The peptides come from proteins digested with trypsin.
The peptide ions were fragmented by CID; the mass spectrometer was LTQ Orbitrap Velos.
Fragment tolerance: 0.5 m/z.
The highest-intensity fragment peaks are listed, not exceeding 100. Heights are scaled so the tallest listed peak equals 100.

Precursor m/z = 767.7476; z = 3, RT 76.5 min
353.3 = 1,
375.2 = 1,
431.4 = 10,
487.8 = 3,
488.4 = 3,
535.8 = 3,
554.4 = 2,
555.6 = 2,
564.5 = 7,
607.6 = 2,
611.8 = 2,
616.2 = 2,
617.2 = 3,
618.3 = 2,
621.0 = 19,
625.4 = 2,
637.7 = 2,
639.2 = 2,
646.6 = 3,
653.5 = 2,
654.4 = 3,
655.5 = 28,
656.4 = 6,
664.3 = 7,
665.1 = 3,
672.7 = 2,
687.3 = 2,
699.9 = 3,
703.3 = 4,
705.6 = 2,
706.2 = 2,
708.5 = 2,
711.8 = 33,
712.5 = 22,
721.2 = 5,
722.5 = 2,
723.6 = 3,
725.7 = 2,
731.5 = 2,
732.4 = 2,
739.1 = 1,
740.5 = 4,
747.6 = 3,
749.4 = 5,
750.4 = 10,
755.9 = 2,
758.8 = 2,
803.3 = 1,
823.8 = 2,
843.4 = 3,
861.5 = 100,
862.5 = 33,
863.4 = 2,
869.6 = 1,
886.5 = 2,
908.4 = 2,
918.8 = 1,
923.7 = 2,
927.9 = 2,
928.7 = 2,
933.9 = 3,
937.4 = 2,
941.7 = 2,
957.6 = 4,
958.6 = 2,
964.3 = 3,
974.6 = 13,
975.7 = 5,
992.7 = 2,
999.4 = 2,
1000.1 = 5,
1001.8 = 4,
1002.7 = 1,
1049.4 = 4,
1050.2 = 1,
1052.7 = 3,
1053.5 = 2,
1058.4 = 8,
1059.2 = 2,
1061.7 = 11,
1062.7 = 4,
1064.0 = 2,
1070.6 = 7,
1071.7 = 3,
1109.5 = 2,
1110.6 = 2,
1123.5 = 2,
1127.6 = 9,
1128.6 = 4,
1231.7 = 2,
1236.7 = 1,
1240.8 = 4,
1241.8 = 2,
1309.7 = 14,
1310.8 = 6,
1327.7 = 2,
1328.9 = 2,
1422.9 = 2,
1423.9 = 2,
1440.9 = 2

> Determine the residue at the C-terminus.
Arginine (R).

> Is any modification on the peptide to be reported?
None to report.

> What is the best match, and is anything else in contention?
SVIENLTEAIGLSLPFELAER (99%)

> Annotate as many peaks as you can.
| m/z | ion |
|---|---|
| 861.5 | y7 |
| 862.5 | y7 iso1 |
| 711.8 | b14-H2O++ |
| 655.5 | b13-H2O++ |
| 621.0 | b12++ |
| 1309.7 | b13-H2O |
| 974.6 | y8 |
| 1061.7 | y9 |
| 431.4 | y7++ |
| 1127.6 | b11 |
| 1058.4 | y19++ |
| 1070.6 | b10 |
| 564.5 | b11++ |
| 975.7 | y8 iso1 |
| 721.2 | b14++ |
| 1062.7 | y9 iso1 |
| 740.5 | b7-NH3 |
| 1240.8 | b12 |
| 1128.6 | b11 iso1 |
| 1001.8 | y18++ |
| 487.8 | y8++ |
| 1071.7 | b10 iso1 |
| 488.4 | y4 |
| 1052.7 | b10-H2O |
| 1327.7 | b13 |
| 1422.9 | b14-H2O |
| 1231.7 | y11 |
| 1053.5 | b10-H2O iso1 |
| 1110.6 | b11-NH3 |
| 708.5 | y13++ |
| 1440.9 | b14 |
| 1241.8 | b12 iso1 |

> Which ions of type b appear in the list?
b10, b11, b12, b13 and b14.

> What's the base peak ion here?
Ion: y7. m/z: 861.5. Corresponds to the last 7 residues (PFELAER), charge 1+.

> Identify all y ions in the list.
y4, y7, y8, y9, y11, y13, y18 and y19.

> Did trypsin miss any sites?
Zero missed sites.